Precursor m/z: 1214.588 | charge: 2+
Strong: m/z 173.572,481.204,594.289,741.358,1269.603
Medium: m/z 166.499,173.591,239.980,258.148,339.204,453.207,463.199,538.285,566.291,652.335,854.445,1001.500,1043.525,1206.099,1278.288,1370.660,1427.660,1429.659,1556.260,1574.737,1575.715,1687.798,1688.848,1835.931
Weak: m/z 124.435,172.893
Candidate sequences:
  EDVHLFLFGTPEEYVNYVEK, 99%
Mods: none
Elemental formula: C114H162N24O35
Theoretical neutral mass: 2427.1634 Da
Matched intensity: 61%
Cleavages seen: 10 of 19
Protein's organism: Mus musculus
Neutral mass: 2427.161 Da
Residues the ladder does not order: E1-H4, P11-E12, E13-V15, Y17-K20
Peak assignments:
- 594.289: b5
- 741.358: b6
- 1269.603: y10
- 481.204: b4
- 854.445: b7
- 1001.500: b8
- 1427.660: y12
- 1574.737: y13
- 652.335: y5
- 1206.099: precursor-NH3++
- 463.199: b4-H2O
- 1043.525: y8
- 1370.660: y11
- 453.207: a4
- 566.291: a5
- 538.285: y4
- 1687.798: y14
- 258.148: y2-H2O

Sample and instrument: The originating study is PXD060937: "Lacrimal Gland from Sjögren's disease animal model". organism=Mus musculus. For digestion, trypsin was used. Tandem mass spectra were obtained on Orbitrap Fusion ETD by means of HCD fragmentation.